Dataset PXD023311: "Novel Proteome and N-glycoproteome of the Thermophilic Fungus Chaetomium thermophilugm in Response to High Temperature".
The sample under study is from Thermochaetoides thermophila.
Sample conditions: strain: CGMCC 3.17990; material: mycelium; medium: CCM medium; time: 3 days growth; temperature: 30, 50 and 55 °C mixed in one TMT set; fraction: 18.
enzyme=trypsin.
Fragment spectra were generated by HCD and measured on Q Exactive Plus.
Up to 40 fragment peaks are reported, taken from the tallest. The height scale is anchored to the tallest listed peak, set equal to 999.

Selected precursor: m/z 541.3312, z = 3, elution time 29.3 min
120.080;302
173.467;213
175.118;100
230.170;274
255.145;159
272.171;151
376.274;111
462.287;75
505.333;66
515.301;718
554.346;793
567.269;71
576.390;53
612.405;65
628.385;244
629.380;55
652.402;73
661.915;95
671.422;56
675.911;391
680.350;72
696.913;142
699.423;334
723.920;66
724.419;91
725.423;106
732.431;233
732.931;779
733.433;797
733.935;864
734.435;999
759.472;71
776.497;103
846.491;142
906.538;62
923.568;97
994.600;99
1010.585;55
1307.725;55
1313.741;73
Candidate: [TMT6plex]-GLDLAFFK[TMT6plex]PR - 99%
Elemental formula: C72[13C]8H126N16[15N]2O17
Monoisotopic mass: 1620.9757 Da
Share of listed intensity explained: 46%
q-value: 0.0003
Species: Chaetomium thermophilum
Neutral mass: 1620.972 Da
Peak assignments: y7^2 (554.346) | b3 (515.301) | b8^2 (675.911) | b5 (699.423) | immonium F (120.080) | whole tag (230.170) | b4 (628.385) | y2-NH3 (255.145) | y2 (272.171) | b6 (846.491) | y4 (776.497) | y1 (175.118) | y6 (994.600) | y5 (923.568) | y5^2 (462.287) | int(FFK[TMT6plex]) (652.402) | y4-NH3 (759.472) | int(FK[TMT6plex]) (505.333) | y3-NH3 (612.405) | y5-NH3 (906.538)